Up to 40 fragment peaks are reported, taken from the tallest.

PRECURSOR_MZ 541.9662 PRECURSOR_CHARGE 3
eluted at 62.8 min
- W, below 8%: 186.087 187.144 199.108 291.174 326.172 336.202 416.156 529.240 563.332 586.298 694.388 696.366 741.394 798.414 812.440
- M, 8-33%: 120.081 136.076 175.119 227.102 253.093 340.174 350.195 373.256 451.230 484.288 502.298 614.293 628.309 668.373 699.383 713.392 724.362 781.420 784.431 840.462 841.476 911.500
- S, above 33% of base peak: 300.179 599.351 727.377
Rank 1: VVHDYLIANPEVVR, 0.99
Modifications: none
Calculated monoisotopic mass: 1622.8780 Da
Share of listed intensity explained: 79%
Cleavages seen: 10 of 13
Precursor neutral mass: 1622.877 Da
Stretches of unproven order: V1-H3
Assignments:
m/z 175.119: y(1) +R
m/z 373.256: y(3) +VV
m/z 502.298: y(4) +E
m/z 599.351: y(5) +P
m/z 300.179: y(5)++
m/z 713.392: y(6) +N
m/z 784.431: y(7) +A
m/z 336.202: b(3) +VVH
m/z 451.230: b(4) +D
m/z 614.293: b(5) +Y
m/z 727.377: b(6) +L
m/z 840.462: b(7) +I
m/z 911.500: b(8) +A
m/z 484.288: y(4)-H2O
m/z 291.174: y(5)-H2O++
m/z 696.366: y(6)-NH3
m/z 586.298: a(5)
m/z 699.383: a(6)
m/z 186.087: internal AN
m/z 199.108: internal PE-CO
m/z 227.102: internal PE
m/z 253.093: internal HD
m/z 326.172: internal PEV
m/z 416.156: internal HDY
m/z 529.240: internal HDYL
m/z 136.076: immonium Y

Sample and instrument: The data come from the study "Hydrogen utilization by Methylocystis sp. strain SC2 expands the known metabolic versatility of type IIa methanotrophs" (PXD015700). The biological source of the sample is Methylocystis hydrogenophila. Sample conditions: strain: SC2; material: cells. Digested with trypsin. The instrument was Q Exactive.